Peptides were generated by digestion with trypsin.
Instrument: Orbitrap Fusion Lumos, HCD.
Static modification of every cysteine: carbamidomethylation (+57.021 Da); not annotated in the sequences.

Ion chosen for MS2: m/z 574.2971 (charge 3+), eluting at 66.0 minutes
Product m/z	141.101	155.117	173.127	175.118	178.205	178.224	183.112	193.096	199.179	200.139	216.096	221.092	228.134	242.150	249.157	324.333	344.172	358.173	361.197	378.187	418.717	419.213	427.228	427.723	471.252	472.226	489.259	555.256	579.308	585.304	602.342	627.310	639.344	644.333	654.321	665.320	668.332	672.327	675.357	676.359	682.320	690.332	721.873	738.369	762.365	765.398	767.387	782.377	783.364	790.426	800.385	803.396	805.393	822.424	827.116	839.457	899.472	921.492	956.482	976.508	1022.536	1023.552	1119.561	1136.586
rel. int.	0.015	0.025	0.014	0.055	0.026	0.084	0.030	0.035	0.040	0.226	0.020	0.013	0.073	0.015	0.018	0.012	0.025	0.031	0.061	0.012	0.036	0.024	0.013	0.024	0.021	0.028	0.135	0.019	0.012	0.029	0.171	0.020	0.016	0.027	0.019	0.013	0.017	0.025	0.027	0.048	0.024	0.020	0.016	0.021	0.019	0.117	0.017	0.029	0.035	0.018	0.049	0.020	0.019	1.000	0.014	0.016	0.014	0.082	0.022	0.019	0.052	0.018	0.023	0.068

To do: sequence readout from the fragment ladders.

The 3+ precursor ion, m/z 574.2971, has neutral mass 1719.869 Da.

Stepping through the y ions from the C-terminus, beginning from water plus a proton (19.018):
y1 175.118: +156.100 = R
y2 361.197: +186.079 = W
y3 489.259: +128.062 = Q
y4 602.342: +113.083 = L/I
y5 765.398: +163.056 = Y
y6 822.424: +57.026 = G
y7 921.492: +99.068 = V
y8 1022.536: +101.044 = T
y9 1136.586: +114.050 = N
The gap from the last y ion to the whole peptide (MH+) is 584.29, which corresponds to a stretch of undetermined residues

The b series is read from the N-terminus and starts from a proton (1.007):
b2 228.134: +227.127 = a gap (could be A + R, or L/I + N, or Q + V, in either order)
b? 585.304: +357.170 = a stretch of undetermined residues
b? 800.385: +215.081 = a gap (could be N + T, or Q + S, in either order)
b? 899.472: +99.087 = V
b? 956.482: +57.010 = G
b? 1119.561: +163.079 = Y

Sequence with mass gaps: [gap 227.127][gap 357.170]NTVGYLQWR. I and L are not distinguished.

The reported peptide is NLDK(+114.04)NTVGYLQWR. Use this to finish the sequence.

Gap 227.127 -> NL (227.127)
Gap 357.170 -> DK(+114.04) (357.165)
Its calculated mass is 1719.869 Da, and the precursor gives 1719.869.

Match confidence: very strong
Marked peaks: y1 = 175.118; internal-GY-CO = 193.096; a2 = 200.139; internal-NT = 216.096; internal-GY = 221.092; b2 = 228.134; internal-LQ = 242.150; y2-NH3 = 344.172; internal-DK(+114.04) = 358.173; y2 = 361.197; internal-LDK(+114.04) = 471.252; y3-NH3 = 472.226; y3 = 489.259; b4 = 585.304; y4 = 602.342; b11-NH3(2+) = 672.327; b5-NH3 = 682.320; y11-H2O(2+) = 738.369; y5 = 765.398; b6-H2O = 782.377; b6-NH3 = 783.364; b6 = 800.385; y6-NH3 = 805.393; y6 = 822.424; b7 = 899.472; y7 = 921.492; b8 = 956.482; y8 = 1022.536; b9 = 1119.561; y9 = 1136.586